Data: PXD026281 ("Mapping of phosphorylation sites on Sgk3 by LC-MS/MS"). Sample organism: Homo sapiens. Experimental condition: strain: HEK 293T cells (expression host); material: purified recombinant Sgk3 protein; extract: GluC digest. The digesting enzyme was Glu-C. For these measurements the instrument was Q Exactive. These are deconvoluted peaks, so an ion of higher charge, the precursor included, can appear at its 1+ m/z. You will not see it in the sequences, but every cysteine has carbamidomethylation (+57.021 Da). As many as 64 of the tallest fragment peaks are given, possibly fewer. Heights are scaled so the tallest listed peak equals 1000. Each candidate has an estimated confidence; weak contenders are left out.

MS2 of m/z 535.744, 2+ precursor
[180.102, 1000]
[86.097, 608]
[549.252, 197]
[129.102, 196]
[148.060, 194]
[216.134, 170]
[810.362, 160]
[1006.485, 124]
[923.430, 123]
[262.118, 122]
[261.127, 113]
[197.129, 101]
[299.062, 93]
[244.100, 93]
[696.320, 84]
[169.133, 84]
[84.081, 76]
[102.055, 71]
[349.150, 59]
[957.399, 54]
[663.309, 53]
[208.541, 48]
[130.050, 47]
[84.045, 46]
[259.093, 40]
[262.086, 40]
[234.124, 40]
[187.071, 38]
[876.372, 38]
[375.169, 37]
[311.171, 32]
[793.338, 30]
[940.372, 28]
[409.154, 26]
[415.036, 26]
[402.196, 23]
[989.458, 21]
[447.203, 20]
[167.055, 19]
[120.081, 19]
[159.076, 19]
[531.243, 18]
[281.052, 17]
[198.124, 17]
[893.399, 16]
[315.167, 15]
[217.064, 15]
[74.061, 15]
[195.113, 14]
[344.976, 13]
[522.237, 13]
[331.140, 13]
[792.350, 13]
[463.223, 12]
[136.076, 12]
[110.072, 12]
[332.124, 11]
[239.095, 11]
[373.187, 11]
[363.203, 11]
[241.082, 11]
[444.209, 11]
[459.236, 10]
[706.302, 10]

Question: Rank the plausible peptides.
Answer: LM[+15.9949]NFSKGEE
Match probability: 0.99

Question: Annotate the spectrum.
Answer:
84.05 E-H2O immonium
84.08 K-NH3 immonium
86.10 L/I immonium
102.06 E immonium
120.08 F immonium
130.05 y1-H2O
148.06 y1
197.13 b2-CH4SO
259.09 y2-H2O
261.13 b2
311.17 b3-CH4SO
315.17 int(KGE)
331.14 int(NFS-H2O)
349.15 int(NFS)
363.20 int(FSK)
375.17 b3
402.20 int(SKGE)
409.15 int(M[+15.9949]NF)
444.21 y4-H2O
522.24 b4
531.24 y5-H2O
549.25 y5
696.32 y6
792.35 y7-H2O
793.34 y7-NH3
810.36 y7
893.40 y8-CH4SO
923.43 b8
940.37 y8-NH3
957.40 y8

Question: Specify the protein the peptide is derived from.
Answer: T-complex protein 1 subunit theta (CCT8, P50990), residues 265 to 273.